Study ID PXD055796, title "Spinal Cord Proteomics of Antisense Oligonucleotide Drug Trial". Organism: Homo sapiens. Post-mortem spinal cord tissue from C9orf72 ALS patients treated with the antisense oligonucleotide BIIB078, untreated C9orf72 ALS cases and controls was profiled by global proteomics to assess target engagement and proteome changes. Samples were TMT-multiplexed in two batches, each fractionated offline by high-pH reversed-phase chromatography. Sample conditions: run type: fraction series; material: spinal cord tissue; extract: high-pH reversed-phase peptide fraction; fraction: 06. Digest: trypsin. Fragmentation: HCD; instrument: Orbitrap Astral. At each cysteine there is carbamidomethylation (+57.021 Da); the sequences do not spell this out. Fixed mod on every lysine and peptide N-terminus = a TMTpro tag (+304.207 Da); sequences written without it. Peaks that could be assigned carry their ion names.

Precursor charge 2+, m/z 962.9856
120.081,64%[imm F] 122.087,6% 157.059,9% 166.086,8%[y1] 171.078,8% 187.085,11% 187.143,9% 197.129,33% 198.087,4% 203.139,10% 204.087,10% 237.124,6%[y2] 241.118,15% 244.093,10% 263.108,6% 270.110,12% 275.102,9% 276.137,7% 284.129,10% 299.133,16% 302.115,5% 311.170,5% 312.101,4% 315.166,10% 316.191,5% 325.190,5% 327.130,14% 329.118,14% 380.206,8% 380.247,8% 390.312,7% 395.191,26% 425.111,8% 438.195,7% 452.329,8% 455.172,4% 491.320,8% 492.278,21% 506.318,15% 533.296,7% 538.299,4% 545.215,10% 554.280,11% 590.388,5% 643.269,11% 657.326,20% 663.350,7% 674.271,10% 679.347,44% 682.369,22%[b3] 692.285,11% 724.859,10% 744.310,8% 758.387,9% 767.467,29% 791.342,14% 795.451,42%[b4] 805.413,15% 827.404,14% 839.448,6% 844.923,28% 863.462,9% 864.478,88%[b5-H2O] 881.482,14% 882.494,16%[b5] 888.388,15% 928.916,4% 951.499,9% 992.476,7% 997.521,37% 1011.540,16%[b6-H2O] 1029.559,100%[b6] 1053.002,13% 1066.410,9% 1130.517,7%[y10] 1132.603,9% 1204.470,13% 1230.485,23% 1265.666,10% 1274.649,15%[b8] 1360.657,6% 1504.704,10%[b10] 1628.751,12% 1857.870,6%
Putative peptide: TEFLSFMNTELAAF
Confidence: 99%
Formula: C83[13C]7H134N16[15N]2O26S; Mass error: -2.4 ppm; Share of listed intensity explained: 32%; From protein: Protein S100-A11 (S100A11, P31949); Taxon: Homo sapiens; Order taken from the database: T1-F3, M7-N8, T9-E10, L11-A12